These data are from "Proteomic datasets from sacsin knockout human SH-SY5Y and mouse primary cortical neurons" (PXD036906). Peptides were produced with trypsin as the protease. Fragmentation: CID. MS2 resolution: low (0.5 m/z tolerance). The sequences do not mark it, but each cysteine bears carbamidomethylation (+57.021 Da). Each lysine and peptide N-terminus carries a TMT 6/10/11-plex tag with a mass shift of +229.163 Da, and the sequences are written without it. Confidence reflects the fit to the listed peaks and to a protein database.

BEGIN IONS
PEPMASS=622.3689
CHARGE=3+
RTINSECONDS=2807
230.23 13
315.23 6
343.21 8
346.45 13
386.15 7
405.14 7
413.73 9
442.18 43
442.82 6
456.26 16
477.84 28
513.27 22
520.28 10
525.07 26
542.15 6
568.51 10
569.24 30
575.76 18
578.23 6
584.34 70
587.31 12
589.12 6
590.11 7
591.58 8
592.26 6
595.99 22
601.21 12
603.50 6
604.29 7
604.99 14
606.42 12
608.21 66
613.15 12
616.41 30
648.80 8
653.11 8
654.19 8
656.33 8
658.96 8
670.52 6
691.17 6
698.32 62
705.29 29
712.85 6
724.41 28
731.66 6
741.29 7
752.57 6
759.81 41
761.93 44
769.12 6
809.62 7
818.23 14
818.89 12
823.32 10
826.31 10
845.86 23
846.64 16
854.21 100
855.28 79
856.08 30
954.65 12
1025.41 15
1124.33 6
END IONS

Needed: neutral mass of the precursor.
The m/z less the proton mass (1.00728), all multiplied by 3, is 1864.085 Da.

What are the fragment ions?
542.15 = y4; 741.29 = y6; 520.28 = y10²⁺; 584.34 = y11²⁺; 648.80 = y12²⁺; 705.29 = y13²⁺; 761.93 = y14²⁺; 343.21 = b1; 569.24 = b3; 698.32 = b4; 826.31 = b5; 954.65 = b7; 477.84 = b7²⁺; 1025.41 = b8; 513.27 = b8²⁺; 845.86 = b14²⁺; 525.07 = y4-NH3; 823.32 = y7-NH3; 315.23 = a1; 456.26 = b2 or y8²⁺; 616.41 = precursor-H2O³⁺

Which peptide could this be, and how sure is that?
{"LLLEQGAAVAQPNRR": "99%"}

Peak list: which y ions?
y4, y6, y10, y11, y12, y13 and y14.

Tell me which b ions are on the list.
b1, b3, b4, b5, b7, b8 and b14.